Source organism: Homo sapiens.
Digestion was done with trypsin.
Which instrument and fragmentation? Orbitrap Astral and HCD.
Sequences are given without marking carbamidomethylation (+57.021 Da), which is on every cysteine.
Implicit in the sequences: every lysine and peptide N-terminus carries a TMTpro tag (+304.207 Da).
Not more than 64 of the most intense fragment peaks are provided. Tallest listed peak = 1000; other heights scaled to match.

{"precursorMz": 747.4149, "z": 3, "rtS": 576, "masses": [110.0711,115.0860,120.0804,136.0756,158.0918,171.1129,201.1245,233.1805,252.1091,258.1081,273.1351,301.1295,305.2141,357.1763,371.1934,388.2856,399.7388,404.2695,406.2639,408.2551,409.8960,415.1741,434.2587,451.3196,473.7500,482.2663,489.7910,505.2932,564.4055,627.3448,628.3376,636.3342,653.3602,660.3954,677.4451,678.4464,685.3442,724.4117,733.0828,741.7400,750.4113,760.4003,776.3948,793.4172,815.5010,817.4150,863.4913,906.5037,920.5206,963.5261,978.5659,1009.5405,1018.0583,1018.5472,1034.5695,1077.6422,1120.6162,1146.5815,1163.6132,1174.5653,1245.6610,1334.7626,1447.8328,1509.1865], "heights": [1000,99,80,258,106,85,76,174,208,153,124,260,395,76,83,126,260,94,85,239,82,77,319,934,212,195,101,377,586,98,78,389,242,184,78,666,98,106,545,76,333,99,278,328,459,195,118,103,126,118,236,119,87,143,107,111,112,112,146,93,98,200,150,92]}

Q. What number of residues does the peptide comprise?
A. Its length is 14 residues.

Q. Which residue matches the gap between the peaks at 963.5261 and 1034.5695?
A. The residue mass of alanine (A) is 71.0371, which matches the gap of 71.0434.

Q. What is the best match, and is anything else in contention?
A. EAMR(cit)IGAEVYHNLK
Conf.: strong, 90%

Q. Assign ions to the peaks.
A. immonium H at 110.07 | immonium Y at 136.08 | int(IG) at 171.11 | int(HN) at 252.11 | int(GAE) at 258.11 | int(YH-CO) at 273.14 | int(YH) at 301.13 | tag ion at 305.21 | int(GAEV) at 357.18 | int(IGAE) at 371.19 | y4-NH3++ at 399.74 | a1+ at 406.26 | y4++ at 408.26 | int(YHN) at 415.17 | b1+ at 434.26 | y1+ at 451.32 | b6-NH3++ at 473.75 | b6++ at 482.27 | y5++ at 489.79 | b2+ at 505.29 | y2+ at 564.41 | b3+ at 636.33 | y3+ at 678.45 | y10++ at 724.41 | precursor-NH3+++ at 741.74 | b4-NH3+ at 776.39 | b4+ at 793.42 | y4+ at 815.50 | b5+ at 906.50 | b6+ at 963.53 | y5+ at 978.57 | b7+ at 1034.57 | y6+ at 1077.64 | precursor++ at 1120.62 | b8-NH3+ at 1146.58 | b8+ at 1163.61 | b9-NH3+ at 1245.66 | y9+ at 1334.76 | y10+ at 1447.83

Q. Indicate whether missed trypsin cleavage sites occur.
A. No.